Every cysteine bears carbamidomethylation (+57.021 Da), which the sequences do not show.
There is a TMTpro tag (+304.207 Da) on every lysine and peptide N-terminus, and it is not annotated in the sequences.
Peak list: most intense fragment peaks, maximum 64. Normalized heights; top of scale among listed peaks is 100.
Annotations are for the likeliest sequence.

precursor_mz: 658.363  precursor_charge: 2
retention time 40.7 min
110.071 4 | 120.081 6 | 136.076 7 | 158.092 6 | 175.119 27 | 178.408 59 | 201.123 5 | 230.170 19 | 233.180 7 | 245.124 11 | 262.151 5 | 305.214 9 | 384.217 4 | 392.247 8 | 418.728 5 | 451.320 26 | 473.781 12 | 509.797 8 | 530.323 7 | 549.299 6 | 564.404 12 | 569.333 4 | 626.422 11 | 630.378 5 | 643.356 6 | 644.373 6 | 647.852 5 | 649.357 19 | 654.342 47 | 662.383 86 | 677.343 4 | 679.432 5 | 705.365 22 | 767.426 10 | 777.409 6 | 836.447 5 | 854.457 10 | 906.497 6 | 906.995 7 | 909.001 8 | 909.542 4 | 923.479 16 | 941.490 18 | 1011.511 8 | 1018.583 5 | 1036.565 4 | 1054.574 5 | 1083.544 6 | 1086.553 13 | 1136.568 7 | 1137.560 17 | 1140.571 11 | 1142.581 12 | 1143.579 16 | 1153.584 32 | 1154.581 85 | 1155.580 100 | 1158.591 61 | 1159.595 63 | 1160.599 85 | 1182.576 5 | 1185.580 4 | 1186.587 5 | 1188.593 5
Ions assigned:
- 120.081: imm(F)
- 158.092: y1-NH3
- 175.119: y1
- 245.124: y2-NH3
- 262.151: y2
- 305.214: tag ion
- 392.247: b1
- 549.299: y5
- 644.373: y6-H2O
- 649.357: precursor-H2O++
- 654.342: b3
- 662.383: y6
- 767.426: b4
- 777.409: y7
- 836.447: b5-H2O
- 854.457: b5
- 923.479: b6-H2O
- 941.490: b6
- 1036.565: b7-H2O
- 1054.574: b7
Proposed peptide: SFDLSSLSR (99%)
Elemental formula: C51[13C]7H95N13[15N]2O19 | Bond coverage: 8 of 8 | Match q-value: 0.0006 | Protein match: Cation-independent mannose-6-phosphate receptor (IGF2R, P11717) | Organism: Homo sapiens | Order taken from the database: none

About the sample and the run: This one is from Homo sapiens. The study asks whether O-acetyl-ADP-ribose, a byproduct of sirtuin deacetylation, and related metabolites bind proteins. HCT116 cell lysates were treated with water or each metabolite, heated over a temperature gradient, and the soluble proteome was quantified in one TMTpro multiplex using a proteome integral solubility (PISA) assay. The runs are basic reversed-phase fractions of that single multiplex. Sample details: strain: HCT116; material: cell lysate; extract: soluble fraction after 48-58 °C heat gradient; multiplexed treatments: water control, O-acetyl-ADP-ribose, ADP-ribose, nicotinamide, NAD, AMP (1 mM each). Peptides were produced with trypsin as the protease. MS2 spectra: HCD, acquired on Orbitrap Fusion Lumos.